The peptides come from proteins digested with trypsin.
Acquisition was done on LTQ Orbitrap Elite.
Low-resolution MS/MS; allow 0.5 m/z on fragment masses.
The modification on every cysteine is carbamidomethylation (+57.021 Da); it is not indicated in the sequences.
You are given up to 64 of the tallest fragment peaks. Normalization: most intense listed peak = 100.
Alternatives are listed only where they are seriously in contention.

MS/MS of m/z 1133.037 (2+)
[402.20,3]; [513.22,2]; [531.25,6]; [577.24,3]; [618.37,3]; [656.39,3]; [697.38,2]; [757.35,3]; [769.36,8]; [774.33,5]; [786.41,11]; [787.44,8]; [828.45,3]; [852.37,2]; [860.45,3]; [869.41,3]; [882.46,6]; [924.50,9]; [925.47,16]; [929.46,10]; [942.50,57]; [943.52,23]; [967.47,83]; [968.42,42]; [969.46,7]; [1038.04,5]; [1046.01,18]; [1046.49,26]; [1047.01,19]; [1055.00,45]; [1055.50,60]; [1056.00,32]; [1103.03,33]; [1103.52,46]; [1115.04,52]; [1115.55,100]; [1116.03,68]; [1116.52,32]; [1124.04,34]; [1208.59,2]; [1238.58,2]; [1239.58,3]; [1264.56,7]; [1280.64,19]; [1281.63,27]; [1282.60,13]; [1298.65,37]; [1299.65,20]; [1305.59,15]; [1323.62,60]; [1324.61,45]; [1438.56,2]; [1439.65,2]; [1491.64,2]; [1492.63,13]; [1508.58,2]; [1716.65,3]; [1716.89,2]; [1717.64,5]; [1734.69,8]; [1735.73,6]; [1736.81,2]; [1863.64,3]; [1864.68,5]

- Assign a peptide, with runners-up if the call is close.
  FGGEARAYDQIDNAPEERAR
Posterior probability: 99%

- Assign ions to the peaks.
  y3 at 402.20, y4 at 531.25, b6 at 618.37, y6 at 757.35, y7 at 828.45, b8 at 852.37, y8-H2O at 924.50, y8-NH3 at 925.47, y8 at 942.50, y8 iso1 at 943.52, b9 at 967.47, b9 iso1 at 968.42, b19++ at 1046.01, precursor-H2O++ at 1124.04, b11 at 1208.59, y11-H2O at 1280.64, y11-NH3 at 1281.63, y11-NH3 iso1 at 1282.60, y11 at 1298.65, y11 iso1 at 1299.65, b12-H2O at 1305.59, b12 at 1323.62, b12 iso1 at 1324.61, b14-NH3 at 1491.64, b14 at 1508.58, b16-H2O at 1716.65, b16-NH3 at 1717.64, b16 at 1734.69, b16 iso1 at 1735.73, b17 at 1863.64

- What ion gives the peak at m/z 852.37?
  At m/z 852.37: b8, corresponding to the first 8 residues (FGGEARAY), charge 1+.

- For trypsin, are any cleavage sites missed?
  2: after R6 and R18.

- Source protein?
  Elongation factor Tu (tuf, A0A1E7YQP0), residues 40 to 59.